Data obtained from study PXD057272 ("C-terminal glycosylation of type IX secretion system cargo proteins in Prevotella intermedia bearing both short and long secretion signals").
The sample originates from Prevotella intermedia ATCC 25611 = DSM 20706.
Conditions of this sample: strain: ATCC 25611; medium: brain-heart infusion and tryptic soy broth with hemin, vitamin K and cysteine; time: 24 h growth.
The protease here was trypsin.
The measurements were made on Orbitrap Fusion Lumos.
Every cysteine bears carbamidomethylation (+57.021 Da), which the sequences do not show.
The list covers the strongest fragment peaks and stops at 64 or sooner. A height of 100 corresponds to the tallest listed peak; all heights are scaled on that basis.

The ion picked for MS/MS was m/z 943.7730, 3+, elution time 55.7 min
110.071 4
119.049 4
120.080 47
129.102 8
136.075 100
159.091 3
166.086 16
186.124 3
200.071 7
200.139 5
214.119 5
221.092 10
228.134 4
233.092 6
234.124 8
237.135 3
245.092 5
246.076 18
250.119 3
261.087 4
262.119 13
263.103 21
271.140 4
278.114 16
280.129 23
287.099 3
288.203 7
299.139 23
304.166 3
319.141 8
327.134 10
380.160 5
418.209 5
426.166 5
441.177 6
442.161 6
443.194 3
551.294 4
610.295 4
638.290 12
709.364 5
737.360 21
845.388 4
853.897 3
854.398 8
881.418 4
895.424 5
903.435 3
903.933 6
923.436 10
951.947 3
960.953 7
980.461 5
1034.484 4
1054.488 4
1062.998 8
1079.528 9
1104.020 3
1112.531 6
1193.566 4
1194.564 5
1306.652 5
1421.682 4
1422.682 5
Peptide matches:
#1 ADKDAHVWGVNLDGNN[Deamidated]VNFGVYYNF (30%)
#2 ADKDAHVWGVNLDGN[Deamidated]NVNFGVYYNF (30%)
#3 ADKDAHVWGVNLDGNNVN[Deamidated]FGVYYNF (20%)
The doubt is over which residue is modified.
Measured neutral mass: 2828.297 Da
Peaks accounted for for the first candidate: 136.075 (immonium Y) | 120.080 (immonium F) | 299.139 (internal YY-CO) | 280.129 (y2) | 263.103 (y2-NH3) | 737.360 (b7) | 278.114 (internal YN) | 166.086 (y1) | 262.119 (y2-H2O) | 638.290 (b6) | 923.436 (b8) | 327.134 (internal YY) | 1079.528 (b10) | 854.398 (b16++) | 319.141 (internal NFG) | 1062.998 (b20++) | 960.953 (b18++) | 441.177 (internal YYN) | 1112.531 (b21++) | 903.933 (b17++) | 214.119 (internal VN) | 1194.564 (b11 isotope) | 1306.652 (b12) | 980.461 (b9) | 709.364 (a7) | 426.166 (y3-NH3) | 895.424 (b17-NH3++) | 200.139 (internal NL-CO) | 418.209 (internal VNFG) | 1422.682 (b13 isotope) | 1421.682 (b13) | 228.134 (internal NL) | 610.295 (a6) | 845.388 (b16-H2O++) | 110.071 (immonium H) | 1054.488 (b20-NH3++) | 271.140 (internal GVN) | 1193.566 (b11) | 1034.484 (b19++) | 443.194 (y3) | 186.124 (internal VN-CO) | 287.099 (internal DGN) | 250.119 (internal YN-CO) | 304.166 (internal FGV) | 1104.020 (b21-NH3++) | 237.135 (internal HV) | 159.091 (immonium W) | 951.947 (b18-H2O++)